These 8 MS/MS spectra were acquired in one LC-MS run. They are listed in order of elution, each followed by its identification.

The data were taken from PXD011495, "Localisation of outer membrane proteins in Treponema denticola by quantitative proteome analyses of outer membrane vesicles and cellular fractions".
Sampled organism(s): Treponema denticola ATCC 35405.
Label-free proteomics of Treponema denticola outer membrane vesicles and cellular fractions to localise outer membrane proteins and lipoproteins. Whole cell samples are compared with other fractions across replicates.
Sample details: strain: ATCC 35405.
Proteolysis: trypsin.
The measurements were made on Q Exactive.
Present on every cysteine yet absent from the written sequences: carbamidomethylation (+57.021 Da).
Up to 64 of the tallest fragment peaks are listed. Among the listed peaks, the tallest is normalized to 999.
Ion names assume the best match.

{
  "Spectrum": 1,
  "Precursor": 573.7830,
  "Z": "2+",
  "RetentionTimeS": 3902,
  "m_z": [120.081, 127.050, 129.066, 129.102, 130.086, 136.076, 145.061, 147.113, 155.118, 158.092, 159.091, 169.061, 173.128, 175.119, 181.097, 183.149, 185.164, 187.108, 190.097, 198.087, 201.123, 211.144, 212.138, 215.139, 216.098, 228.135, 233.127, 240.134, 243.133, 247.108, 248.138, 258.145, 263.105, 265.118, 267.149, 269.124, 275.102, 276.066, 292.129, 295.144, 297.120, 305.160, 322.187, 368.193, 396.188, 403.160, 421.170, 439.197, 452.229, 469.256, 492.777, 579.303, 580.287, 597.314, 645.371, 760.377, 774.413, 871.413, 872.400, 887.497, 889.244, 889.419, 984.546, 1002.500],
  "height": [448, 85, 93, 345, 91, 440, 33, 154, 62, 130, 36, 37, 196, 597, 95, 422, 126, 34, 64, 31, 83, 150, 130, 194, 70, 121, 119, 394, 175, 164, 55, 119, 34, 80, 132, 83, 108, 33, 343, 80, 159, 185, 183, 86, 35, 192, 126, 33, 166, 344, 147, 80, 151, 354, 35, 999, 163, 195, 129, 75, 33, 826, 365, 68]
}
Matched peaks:
y1: 175.119
y2: 322.187
y3: 469.256
y4: 597.314
y5: 760.377
y6: 889.419
y7: 1002.500
b2: 145.061
b3: 258.145
y1-NH3: 158.092
y2-NH3: 305.160
y3-NH3: 452.229
y4-H2O: 579.303
y4-NH3: 580.287
y6-H2O: 871.413
y6-NH3: 872.400
b2-H2O: 127.050
b3-H2O: 240.134
int. SI-CO: 173.128
int. SI: 201.123
int. IE-CO: 215.139
int. IE: 243.133
int. FF-CO: 267.149
int. YQ: 292.129
int. FF: 295.144
int. EYQ-H2O: 403.160
int. EYQ: 421.170
int. YQF: 439.197
imm F: 120.081
imm Y: 136.076
Peptide: GSIEYQFFR, probability 0.99
Mods: none
Molecular formula: C54H75N13O15
Precursor error: +0.8 ppm
Precursor neutral mass: 1145.551 Da
Further peaks fit a co-eluting peptide: EGGAVIPIPIENEVKR (3+, m/z 574.32): y5 645.371, y6 774.413, y7 887.497, y8 984.546

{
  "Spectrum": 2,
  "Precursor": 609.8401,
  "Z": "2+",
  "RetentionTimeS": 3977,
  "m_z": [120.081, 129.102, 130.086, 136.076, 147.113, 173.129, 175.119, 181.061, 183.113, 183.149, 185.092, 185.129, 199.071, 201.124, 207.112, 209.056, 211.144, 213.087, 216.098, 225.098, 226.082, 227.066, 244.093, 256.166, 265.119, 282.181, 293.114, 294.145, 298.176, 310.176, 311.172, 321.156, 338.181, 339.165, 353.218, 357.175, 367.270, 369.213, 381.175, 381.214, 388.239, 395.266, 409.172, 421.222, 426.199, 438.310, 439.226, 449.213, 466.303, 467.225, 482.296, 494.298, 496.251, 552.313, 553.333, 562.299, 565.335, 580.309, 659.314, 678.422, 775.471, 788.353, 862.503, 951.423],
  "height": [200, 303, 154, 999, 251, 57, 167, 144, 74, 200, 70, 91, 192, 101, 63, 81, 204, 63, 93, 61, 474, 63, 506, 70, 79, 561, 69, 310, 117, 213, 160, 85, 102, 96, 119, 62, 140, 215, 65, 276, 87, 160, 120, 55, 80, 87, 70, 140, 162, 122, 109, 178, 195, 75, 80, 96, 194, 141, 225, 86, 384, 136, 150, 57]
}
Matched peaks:
y1: 147.113
y2: 310.176
y3: 381.214
y4: 494.298
y5: 565.335
y6: 678.422
y7: 775.471
y7++: 388.239
y8: 862.503
b2: 244.093
b3: 357.175
y1-H2O: 129.102
y1-NH3: 130.086
b2-H2O: 226.082
b2-NH3: 227.066
b3-H2O: 339.165
b4-H2O: 426.199
a2: 216.098
int. LS-CO: 173.129
int. LS-H2O: 183.113
int. PL-CO: 183.149
int. SP: 185.092
int. LA: 185.129
int. LS: 201.124
int. PL: 211.144
int. AIA: 256.166
int. PLA: 282.181
int. LSP: 298.176
int. SPLA: 369.213
int. PLAI: 395.266
int. PLAIA: 466.303
imm Y: 136.076
Peptide: ENLSPLAIAYK, probability 0.99
Mods: none
Molecular formula: C56H91N13O17
Precursor error: +0.0 ppm
Precursor neutral mass: 1217.666 Da
Further peaks fit a co-eluting peptide: ELSHLPSLYEYSAYR (3+, m/z 609.97): y1 175.119, y2 338.181, b4 467.225, y4 496.251, b5 580.309, y5 659.314, y6 788.353, y7 951.423

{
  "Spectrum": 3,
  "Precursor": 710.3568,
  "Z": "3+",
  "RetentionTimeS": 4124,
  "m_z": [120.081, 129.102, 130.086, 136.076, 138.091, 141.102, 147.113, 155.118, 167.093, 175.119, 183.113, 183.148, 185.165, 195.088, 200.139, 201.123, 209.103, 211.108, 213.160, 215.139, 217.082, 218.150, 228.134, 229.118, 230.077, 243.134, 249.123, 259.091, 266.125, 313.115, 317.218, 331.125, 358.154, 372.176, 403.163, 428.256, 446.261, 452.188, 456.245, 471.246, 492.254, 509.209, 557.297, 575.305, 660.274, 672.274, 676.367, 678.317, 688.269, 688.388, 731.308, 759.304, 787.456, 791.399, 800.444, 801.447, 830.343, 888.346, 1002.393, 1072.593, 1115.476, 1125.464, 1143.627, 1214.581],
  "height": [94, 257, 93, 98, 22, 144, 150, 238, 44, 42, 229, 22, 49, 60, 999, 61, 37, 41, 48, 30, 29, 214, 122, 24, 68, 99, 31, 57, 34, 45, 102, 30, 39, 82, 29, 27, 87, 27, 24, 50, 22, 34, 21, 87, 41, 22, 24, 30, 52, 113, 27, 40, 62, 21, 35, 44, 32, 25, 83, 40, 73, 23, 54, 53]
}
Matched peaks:
y1: 147.113
y2: 218.150
y3: 317.218
y4: 446.261
y5: 575.305
y6: 688.388
y7: 787.456
y10: 1072.593
y11: 1143.627
y13++: 676.367
b2: 228.134
y1-H2O: 129.102
y1-NH3: 130.086
y2-NH3: 201.123
y5-H2O: 557.297
b2-NH3: 211.108
a2: 200.139
int. GH-CO: 167.093
int. IV-CO: 185.165
int. GH: 195.088
int. HA: 209.103
int. IV: 213.160
int. LE-CO: 215.139
int. DT: 217.082
int. DI: 229.118
int. ND: 230.077
int. LE: 243.134
int. EE: 259.091
int. GHA: 266.125
int. NDT-H2O: 313.115
int. NDT: 331.125
int. LEE: 372.176
int. VLEE: 471.246
imm Y: 136.076
Peptide: NINDTYGHAAGDIVLEEVAK, probability 0.99
Mods: none
Molecular formula: C92H145N25O33
Precursor error: +2.3 ppm
Precursor neutral mass: 2128.049 Da

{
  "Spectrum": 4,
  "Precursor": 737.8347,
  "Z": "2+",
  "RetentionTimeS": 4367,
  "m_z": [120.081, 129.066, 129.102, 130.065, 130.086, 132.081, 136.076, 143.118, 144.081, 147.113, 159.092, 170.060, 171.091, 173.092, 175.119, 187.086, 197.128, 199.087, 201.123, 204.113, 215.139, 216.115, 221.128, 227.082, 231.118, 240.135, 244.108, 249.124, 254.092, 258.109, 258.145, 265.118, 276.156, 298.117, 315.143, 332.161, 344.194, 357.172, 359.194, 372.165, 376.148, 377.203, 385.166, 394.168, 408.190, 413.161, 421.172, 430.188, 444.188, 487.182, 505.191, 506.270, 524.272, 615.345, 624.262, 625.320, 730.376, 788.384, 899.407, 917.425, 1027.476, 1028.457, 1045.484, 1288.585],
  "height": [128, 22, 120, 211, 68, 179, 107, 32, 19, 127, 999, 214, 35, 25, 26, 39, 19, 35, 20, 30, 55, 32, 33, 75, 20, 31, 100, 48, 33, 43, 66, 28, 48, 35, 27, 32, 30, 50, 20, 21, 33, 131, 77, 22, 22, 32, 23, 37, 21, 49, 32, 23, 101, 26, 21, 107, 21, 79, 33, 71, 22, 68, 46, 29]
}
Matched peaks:
y1: 147.113
y2: 276.156
y3: 377.203
y4: 524.272
y5: 625.320
y6: 788.384
y7: 917.425
y8: 1045.484
y10: 1288.585
b2: 244.108
b3: 430.188
y1-H2O: 129.102
y1-NH3: 130.086
y2-H2O: 258.145
y3-H2O: 359.194
y7-H2O: 899.407
y8-H2O: 1027.476
y8-NH3: 1028.457
a2: 216.115
int. TF-CO: 221.128
int. TF: 249.124
int. QE: 258.109
int. YT: 265.118
int. WQ: 315.143
int. GWQ: 372.165
int. QEY: 421.172
int. WQE: 444.188
imm F: 120.081
imm Y: 136.076
imm W: 159.092
Peptide: WGWQEYTFTEK, probability 0.99
Mods: none
Molecular formula: C71H91N15O20
Precursor error: -1.1 ppm
Precursor neutral mass: 1473.655 Da

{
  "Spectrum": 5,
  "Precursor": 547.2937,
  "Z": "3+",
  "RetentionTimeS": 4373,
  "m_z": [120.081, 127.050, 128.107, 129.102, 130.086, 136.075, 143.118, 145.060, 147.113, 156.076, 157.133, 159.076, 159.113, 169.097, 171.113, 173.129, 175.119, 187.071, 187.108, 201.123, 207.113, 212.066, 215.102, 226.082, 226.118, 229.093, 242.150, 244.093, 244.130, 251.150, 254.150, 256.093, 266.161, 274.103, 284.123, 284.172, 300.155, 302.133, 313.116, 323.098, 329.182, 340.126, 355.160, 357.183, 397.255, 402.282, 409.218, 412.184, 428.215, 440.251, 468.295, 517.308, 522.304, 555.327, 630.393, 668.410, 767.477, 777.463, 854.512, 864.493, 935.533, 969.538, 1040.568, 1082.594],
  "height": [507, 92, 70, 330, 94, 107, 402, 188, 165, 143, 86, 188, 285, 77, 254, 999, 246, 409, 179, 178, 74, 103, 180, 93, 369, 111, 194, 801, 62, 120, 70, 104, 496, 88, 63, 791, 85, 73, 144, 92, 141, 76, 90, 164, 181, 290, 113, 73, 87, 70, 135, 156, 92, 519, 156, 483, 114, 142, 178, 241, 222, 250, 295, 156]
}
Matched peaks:
y1: 147.113
y2: 284.172
y3: 397.255
y4: 468.295
y5: 555.327
y6: 668.410
y7: 767.477
y8: 854.512
y9: 969.538
y10: 1040.568
b2: 145.060
b3: 244.130
y1-H2O: 129.102
y1-NH3: 130.086
y2-H2O: 266.161
b2-H2O: 127.050
b3-H2O: 226.118
b5-H2O: 412.184
int. AGL: 242.150
int. DAG: 244.093
int. ADS-H2O: 256.093
int. ADS: 274.103
int. SVD-H2O: 284.123
int. LAD: 300.155
int. SVD: 302.133
int. SAIH: 409.218
Peptide: GSVDAGLADSVISAIHK, probability 0.99
Mods: none
Molecular formula: C70H118N20O25
Precursor error: +1.0 ppm
Precursor neutral mass: 1638.859 Da

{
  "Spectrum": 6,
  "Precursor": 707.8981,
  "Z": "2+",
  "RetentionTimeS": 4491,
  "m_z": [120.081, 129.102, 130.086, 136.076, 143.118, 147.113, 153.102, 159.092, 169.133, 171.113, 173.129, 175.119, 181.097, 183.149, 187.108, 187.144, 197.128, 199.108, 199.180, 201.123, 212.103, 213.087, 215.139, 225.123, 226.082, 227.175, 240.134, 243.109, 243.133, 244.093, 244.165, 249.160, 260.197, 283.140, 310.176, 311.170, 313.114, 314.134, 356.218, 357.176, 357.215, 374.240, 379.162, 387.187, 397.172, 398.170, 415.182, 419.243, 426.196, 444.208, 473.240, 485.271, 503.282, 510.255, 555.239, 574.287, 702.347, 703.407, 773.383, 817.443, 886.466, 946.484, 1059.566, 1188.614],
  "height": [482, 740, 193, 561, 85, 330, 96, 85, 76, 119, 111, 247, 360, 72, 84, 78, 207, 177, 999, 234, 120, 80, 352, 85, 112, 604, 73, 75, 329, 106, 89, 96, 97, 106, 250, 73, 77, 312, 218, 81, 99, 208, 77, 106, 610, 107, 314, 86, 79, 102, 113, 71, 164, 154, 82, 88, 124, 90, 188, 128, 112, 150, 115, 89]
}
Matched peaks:
y1: 147.113
y2: 260.197
y3: 374.240
y4: 503.282
y7: 817.443
y8: 946.484
y9: 1059.566
y10: 1188.614
b2: 227.175
b3: 356.218
y1-H2O: 129.102
y1-NH3: 130.086
y3-NH3: 357.215
y4-H2O: 485.271
a2: 199.180
int. IEN: 357.176
int. IENS: 444.208
Peptide: LLEIENSLENLK, probability 0.90
Mods: none
Molecular formula: C62H107N15O22
Precursor error: +7.2 ppm
Precursor neutral mass: 1413.782 Da

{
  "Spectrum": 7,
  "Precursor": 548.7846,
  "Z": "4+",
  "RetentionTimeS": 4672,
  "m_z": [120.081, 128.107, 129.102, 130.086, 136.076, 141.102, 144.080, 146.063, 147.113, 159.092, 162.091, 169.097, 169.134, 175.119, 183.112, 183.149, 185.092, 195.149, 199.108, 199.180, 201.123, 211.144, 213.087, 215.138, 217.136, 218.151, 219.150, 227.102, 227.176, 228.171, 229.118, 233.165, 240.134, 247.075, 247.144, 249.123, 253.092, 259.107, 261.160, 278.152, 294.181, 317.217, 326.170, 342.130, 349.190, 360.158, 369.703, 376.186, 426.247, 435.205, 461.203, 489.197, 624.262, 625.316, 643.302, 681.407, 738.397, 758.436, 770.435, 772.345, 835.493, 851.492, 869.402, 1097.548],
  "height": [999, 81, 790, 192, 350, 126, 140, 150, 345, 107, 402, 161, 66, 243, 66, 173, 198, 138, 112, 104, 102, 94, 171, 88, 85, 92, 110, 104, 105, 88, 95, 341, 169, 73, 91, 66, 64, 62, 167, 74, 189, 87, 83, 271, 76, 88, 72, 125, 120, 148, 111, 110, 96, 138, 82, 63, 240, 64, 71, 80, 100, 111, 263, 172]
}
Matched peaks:
y1: 147.113
y2: 218.151
y5: 643.302
y6: 772.345
y7: 869.402
y7++: 435.205
b3++: 199.108
b5: 625.316
b6: 738.397
b6++: 369.703
b7: 851.492
b7++: 426.247
b9: 1097.548
y1-H2O: 129.102
y1-NH3: 130.086
y2-NH3: 201.123
int. PED: 342.130
int. LMD: 360.158
int. PEDF: 489.197
imm F: 120.081
imm Y: 136.076
Peptide: KMHDIILMDIIPEDFYAK, probability 0.99
Mods: none
Molecular formula: C101H158N22O28S2
Precursor error: +1.6 ppm
Precursor neutral mass: 2191.109 Da

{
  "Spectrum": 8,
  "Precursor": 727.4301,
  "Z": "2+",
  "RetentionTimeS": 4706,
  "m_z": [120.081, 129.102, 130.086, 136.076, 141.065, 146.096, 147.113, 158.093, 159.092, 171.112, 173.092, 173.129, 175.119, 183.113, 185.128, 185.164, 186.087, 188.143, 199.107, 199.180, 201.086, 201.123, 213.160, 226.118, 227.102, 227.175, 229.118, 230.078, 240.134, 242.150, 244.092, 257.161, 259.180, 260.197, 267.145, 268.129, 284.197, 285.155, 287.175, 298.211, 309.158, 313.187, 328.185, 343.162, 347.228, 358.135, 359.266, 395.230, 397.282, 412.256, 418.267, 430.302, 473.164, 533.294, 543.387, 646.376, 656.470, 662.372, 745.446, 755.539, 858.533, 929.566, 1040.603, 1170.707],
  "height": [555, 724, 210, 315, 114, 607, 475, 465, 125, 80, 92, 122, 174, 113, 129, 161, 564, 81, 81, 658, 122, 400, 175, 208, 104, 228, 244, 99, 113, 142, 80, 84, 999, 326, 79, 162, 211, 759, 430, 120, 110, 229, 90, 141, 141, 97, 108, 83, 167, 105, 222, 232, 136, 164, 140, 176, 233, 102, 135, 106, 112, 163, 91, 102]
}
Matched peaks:
y1: 147.113
y2: 260.197
y3: 359.266
y4: 430.302
y5: 543.387
y6: 656.470
y7: 755.539
b2: 227.175
y1-H2O: 129.102
y1-NH3: 130.086
a2: 199.180
Peptide: ILDNNEVLLAVLK, probability 0.90
Mods: none
Molecular formula: C66H116N16O20
Precursor error: -6.6 ppm
Precursor neutral mass: 1452.846 Da